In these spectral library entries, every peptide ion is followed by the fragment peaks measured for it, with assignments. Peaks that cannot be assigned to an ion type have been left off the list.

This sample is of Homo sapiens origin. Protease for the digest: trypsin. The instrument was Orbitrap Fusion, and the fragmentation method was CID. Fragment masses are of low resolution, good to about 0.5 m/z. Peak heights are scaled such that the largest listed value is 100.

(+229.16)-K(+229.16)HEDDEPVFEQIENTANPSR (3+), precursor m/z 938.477
542.50=100(b5^2+) 607.01=67(b6^2+) 843.11=57(b10^2+) 1228.16=54(b17^2+) 907.29=43(b11^2+) 485.08=42(b4^2+) 705.10=42(b8^2+) 888.09=37(y8) 778.50=31(b9^2+) 587.34=28(b1)
851.59=26(b18^3+) 1028.52=24(b13^2+) 889.22=22(y8 M+1) 759.17=22(y7) 1001.29=17(y9) 1258.35=15(y11) 963.91=13(b12^2+)
Assignment confidence: 0.99

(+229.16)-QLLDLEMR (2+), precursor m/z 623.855
699.35=100(b4) 548.24=83(y4) 941.52=82(b6) 306.19=50(y2) 700.50=22(b4 M+1) 584.36=19(b3) 549.32=15(y4 M+1) 889.34=14(y7)
Assignment confidence: 0.95

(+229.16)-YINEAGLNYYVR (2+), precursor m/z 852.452
820.40=100(b5) 749.45=88(b4) 843.66=80(parent-18^2+) 955.34=79(y8) 1198.34=71(y10) 1311.52=64(y11) 1104.48=46(b8) 393.30=45(b1) 877.45=37(b6) 884.33=36(y7)
506.30=29(b2) 721.46=27(a4) 620.34=25(b3) 990.36=25(b7) 1267.36=25(b9) 1529.83=22(b11) 1084.25=22(y9) 365.29=21(a1) 1199.37=19(y10 M+1)
Assignment confidence: 0.99